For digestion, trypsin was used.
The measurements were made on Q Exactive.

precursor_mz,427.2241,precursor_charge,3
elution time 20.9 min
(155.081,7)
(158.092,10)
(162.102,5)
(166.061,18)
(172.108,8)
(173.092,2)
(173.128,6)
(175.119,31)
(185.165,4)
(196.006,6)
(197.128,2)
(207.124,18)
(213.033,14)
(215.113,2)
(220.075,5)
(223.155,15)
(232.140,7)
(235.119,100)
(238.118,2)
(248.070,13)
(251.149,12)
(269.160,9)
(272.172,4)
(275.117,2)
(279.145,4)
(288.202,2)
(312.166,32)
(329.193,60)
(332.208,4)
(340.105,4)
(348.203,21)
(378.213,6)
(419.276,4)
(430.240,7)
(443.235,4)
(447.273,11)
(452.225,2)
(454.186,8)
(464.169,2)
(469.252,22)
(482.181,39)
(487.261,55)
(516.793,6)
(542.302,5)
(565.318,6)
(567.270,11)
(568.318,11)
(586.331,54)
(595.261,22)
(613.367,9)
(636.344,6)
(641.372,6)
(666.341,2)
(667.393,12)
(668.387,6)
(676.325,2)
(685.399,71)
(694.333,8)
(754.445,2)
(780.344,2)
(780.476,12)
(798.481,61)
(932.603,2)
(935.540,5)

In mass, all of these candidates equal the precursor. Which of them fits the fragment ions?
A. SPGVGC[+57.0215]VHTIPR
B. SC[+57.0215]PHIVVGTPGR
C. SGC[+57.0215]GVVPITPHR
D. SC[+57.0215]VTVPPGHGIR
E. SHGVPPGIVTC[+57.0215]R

Answer: B

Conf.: secure, 99%
Peak identities: 155.081 -> internal PG, 158.092 -> y1-NH3, 175.119 -> y1, 207.124 -> internal PH-CO, 215.113 -> y2-NH3, 220.075 -> a2, 223.155 -> internal HI-CO, 232.140 -> y2, 235.119 -> internal PH, 248.070 -> b2, 251.149 -> internal HI, 312.166 -> y3-NH3, 329.193 -> y3, 348.203 -> internal PHI, 430.240 -> y4, 447.273 -> internal PHIV, 454.186 -> a4, 464.169 -> b4-H2O, 469.252 -> y5-H2O, 482.181 -> b4, 487.261 -> y5, 567.270 -> a5, 568.318 -> y6-H2O, 586.331 -> y6, 595.261 -> b5, 666.341 -> a6, 667.393 -> y7-H2O, 676.325 -> b6-H2O, 685.399 -> y7, 694.333 -> b6, 780.476 -> y8-H2O, 798.481 -> y8, 935.540 -> y9